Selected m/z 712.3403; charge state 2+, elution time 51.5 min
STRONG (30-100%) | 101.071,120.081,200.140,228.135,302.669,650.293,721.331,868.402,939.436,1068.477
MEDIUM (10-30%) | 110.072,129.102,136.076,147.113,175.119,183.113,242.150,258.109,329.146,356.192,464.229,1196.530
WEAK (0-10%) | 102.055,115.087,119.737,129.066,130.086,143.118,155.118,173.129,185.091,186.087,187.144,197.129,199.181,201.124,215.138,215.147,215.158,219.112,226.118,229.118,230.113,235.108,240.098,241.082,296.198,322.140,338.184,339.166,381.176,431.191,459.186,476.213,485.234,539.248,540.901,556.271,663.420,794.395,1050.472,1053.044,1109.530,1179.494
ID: NLQEAFAGESMAR (firm)
PTMs: none; Molecular formula: C59H94N18O21S; Calculated monoisotopic mass: 1422.6562 Da; Error: +6.9 ppm; Explained intensity: 71%
Peak assignments: Q immonium (101.07) | E immonium (102.06) | F immonium (120.08) | int. AG (129.07) | y1 (175.12) | a2 (200.14) | int. AF (219.11) | b2 (228.14) | int. QE-CO (230.11) | int. QE-H2O (240.10) | int. LQ (242.15) | int. QE (258.11) | int. QEA (329.15) | b3-H2O (338.18) | b3-NH3 (339.17) | b3 (356.19) | y4 (464.23) | int. QEAF (476.21) | b4 (485.23) | b5-NH3 (539.25) | b5 (556.27) | y6 (650.29) | y7 (721.33) | y8 (868.40) | y9 (939.44) | y10-H2O (1050.47) | y10 (1068.48) | y11 (1196.53)

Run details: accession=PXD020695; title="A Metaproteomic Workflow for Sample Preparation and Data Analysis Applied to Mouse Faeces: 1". The sample: organism: mouse gut metagenome; material: faeces. Digest: trypsin. Instrument: Q Exactive HF, HCD.